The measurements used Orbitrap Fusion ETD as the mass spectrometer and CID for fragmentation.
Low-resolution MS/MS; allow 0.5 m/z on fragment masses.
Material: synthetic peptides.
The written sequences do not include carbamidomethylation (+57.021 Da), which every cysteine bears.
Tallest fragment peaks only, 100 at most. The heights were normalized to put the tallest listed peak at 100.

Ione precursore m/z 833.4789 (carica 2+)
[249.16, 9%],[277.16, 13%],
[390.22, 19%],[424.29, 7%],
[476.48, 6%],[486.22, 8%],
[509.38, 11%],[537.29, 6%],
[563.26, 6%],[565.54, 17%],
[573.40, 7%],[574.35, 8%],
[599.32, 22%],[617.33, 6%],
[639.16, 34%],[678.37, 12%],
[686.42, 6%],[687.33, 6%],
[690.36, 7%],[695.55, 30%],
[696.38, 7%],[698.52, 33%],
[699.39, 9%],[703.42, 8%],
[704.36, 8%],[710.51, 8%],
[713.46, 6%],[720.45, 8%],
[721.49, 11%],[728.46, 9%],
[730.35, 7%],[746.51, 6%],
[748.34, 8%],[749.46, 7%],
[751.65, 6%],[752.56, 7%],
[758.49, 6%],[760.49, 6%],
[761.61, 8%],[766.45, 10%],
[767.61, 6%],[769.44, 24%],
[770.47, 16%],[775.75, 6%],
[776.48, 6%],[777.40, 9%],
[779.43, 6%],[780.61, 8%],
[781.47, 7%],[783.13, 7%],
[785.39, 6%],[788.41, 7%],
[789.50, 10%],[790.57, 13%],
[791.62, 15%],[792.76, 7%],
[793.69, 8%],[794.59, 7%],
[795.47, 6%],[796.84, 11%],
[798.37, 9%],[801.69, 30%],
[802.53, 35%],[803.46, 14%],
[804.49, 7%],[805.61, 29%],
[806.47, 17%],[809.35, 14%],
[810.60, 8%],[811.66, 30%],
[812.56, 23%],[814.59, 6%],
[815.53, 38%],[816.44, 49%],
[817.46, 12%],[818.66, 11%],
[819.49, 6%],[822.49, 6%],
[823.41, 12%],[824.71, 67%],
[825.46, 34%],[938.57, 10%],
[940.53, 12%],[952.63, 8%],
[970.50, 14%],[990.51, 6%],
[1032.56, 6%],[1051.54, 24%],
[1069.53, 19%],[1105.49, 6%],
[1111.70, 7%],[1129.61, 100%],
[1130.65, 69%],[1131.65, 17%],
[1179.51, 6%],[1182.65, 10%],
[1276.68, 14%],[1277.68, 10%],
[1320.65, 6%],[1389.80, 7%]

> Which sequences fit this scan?
YLLFPSLEVKELSK
Confidence: almost certain, 99%

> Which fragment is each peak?
1129.61 y10 | 1130.65 y10 isotope | 824.71 precursor-H2O++ | 816.44 b7-H2O | 639.16 y11++ | 695.55 y12++ | 390.22 b3 | 565.54 y10++ | 1276.68 y11 | 277.16 b2 | 817.46 b7-H2O isotope | 721.49 b6 | 509.38 a4 | 1277.68 y11 isotope | 249.16 a2 | 703.42 y6 or b6-H2O | 1111.70 y10-H2O | 1389.80 y12 | 537.29 b4 | 1032.56 y9 | 814.59 y7-H2O

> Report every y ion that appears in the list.
y9, y10, y11 and y12.

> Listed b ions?
b2, b3, b4 and b6.

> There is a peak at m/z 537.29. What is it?
Ion: b4. m/z: 537.29. Corresponds to the first 4 residues (YLLF), charge 1+.

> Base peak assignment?
m/z 1129.61 is due to y10, that is, the last 10 residues (PSLEVKELSK), charge 1+.